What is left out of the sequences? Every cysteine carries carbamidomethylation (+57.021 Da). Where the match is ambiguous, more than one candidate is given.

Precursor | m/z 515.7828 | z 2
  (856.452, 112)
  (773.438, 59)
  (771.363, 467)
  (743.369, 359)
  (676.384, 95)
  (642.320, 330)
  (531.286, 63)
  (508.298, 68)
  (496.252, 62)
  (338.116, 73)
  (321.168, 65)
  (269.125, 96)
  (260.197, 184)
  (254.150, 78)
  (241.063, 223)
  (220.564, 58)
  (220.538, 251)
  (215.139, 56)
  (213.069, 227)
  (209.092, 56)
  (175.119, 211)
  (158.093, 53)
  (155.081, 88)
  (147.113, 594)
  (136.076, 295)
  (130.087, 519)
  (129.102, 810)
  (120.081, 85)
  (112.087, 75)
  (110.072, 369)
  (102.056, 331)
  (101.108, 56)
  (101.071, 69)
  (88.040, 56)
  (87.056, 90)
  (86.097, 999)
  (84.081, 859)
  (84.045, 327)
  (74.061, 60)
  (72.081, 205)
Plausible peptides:
  KELEENLR | more likely than not, 65%
Observed mass: 1029.551 Da
Labelled peaks: 175.119 is y_1 +R, 531.286 is y_4 +ENL, 743.369 is b_6, 856.452 is b_7 +L, 158.093 is y_1-NH3, 642.320 is y_5-H2O, 101.108 is a_1, 84.045 is imm(E-H2O), 84.081 is imm(K-NH3), 86.097 is imm(L/I), 87.056 is imm(N), 102.056 is imm(E), 112.087 is imm(R-NH3)

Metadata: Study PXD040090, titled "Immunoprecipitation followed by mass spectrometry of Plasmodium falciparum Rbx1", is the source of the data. The biological source of the sample is Plasmodium falciparum 3D7. Sample conditions: genotype: episomal PfRbx1-myc expression; treatment: Myc-Trap immunoprecipitation; extract: anti-Myc immunoprecipitate eluate. Digested with trypsin. Tandem mass spectra were obtained on Q Exactive HF by means of HCD fragmentation.